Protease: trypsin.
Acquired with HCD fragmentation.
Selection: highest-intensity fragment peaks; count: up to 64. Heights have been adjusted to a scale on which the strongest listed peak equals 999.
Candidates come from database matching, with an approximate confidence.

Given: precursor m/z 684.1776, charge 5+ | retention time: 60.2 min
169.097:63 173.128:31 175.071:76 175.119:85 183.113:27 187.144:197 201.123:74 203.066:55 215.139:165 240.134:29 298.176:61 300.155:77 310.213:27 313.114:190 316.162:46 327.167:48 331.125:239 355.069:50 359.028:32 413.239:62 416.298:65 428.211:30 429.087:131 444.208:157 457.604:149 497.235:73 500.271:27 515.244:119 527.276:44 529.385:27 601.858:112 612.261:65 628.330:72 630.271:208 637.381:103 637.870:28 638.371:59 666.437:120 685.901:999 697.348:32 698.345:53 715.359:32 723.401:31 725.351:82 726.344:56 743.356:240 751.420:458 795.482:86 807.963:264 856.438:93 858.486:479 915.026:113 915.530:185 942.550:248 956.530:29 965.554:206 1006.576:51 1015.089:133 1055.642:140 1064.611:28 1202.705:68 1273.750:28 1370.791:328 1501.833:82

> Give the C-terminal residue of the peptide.
Residue: arginine (R).

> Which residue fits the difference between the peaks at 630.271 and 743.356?
Between the peaks lies a gap of 113.085, matching leucine or isoleucine (L/I), for which the residue mass is 113.084.

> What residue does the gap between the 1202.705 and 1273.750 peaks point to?
For a gap of 71.045, the match is alanine (A), with residue mass 71.037.

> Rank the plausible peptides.
DSQIADILSTSGTVVTITIMPAFIFEHIIKR
Match confidence: confident, 99%

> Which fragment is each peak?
{"internal PA": 169.097, "internal LS-CO": 173.128, "a2": 175.071, "y1": 175.119, "internal LS-H2O": 183.113, "internal TI-CO": 187.144, "internal LS": 201.123, "b2": 203.066, "internal TI": 215.139, "internal IAD": 300.155, "b3-H2O": 313.114, "b3": 331.125, "internal IADI": 413.239, "y3": 416.298, "internal QIAD": 428.211, "b4": 444.208, "y11+++": 457.604, "b5-H2O": 497.235, "b5": 515.244, "y4": 529.385, "y9++": 601.858, "b6-H2O": 612.261, "b6": 630.271, "y10++": 637.381, "y5": 666.437, "y11++": 685.901, "a7": 715.359, "b7-H2O": 725.351, "b7": 743.356, "y12++": 751.420, "y6": 795.482, "y13++": 807.963, "b8": 856.438, "y14++": 858.486, "y15++": 915.026, "y15++ M+1": 915.530, "y7": 942.550, "y16++": 965.554, "y17-NH3++": 1006.576, "y17++": 1015.089, "y8": 1055.642, "y18++": 1064.611, "y9": 1202.705, "y10": 1273.750, "y11": 1370.791, "y12": 1501.833}

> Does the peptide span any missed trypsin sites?
1: after K30.

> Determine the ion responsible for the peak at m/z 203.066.
m/z 203.066 is identified as b2, representing the first 2 residues (DS), charge 1+.

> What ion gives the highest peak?
The signal at m/z 685.901 corresponds to y11++, namely the last 11 residues (PAFIFEHIIKR), charge 2+.

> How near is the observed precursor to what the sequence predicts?
By calculation the m/z is 684.1758, which means an error of +2.7 ppm.